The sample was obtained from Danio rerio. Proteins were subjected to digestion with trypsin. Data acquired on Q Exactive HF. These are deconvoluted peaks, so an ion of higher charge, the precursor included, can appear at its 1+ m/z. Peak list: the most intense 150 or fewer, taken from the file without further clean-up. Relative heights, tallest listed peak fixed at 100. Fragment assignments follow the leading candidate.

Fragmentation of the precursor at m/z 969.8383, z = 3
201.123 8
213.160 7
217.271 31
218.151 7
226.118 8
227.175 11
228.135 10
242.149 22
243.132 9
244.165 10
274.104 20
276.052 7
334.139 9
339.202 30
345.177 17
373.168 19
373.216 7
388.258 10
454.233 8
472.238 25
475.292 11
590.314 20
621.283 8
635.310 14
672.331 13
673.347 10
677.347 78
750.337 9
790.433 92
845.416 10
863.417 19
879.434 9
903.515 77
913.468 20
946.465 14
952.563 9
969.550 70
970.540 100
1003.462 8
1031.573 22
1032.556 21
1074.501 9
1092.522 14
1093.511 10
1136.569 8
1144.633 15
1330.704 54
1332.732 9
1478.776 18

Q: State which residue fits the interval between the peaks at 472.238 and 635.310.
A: A residue mass of 163.063, that of tyrosine (Y), matches the observed gap of 163.072.

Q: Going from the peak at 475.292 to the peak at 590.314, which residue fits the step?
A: Measured gap 115.022 versus residue mass 115.027: a match to aspartate (D).

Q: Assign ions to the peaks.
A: 790.43 -> y8; 677.35 -> y7; 903.52 -> y9; 1330.70 -> y13; 339.20 -> QPL internal; 472.24 -> b5; 242.15 -> LQ internal; 1031.57 -> y10; 274.10 -> b3; 590.31 -> y6; 863.42 -> b8; 373.17 -> b4; 345.18 -> a4; 946.47 -> b9-H2O; 635.31 -> b6; 1092.52 -> b10; 672.33 -> PLQFGE internal; 227.18 -> LI internal; 475.29 -> y5; 845.42 -> b8-H2O; 388.26 -> y4; 750.34 -> b7; 243.13 -> EL internal; 1074.50 -> b10-H2O; 334.14 -> FGE internal; 201.12 -> y2-NH3; 226.12 -> QP internal; 454.23 -> b5-H2O; 218.15 -> y2

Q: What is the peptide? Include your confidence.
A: TGDVVYDITQPLQFGELQLISDSGLAK
Match probability: 99%
Lower-ranked matches: nothing close

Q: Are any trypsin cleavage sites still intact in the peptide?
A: Count: 0.

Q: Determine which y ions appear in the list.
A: y2, y4, y5, y6, y7, y8, y9, y10 and y13.

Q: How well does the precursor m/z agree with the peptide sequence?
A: Since the calculated m/z is 969.8377, the error works out to +0.6 ppm.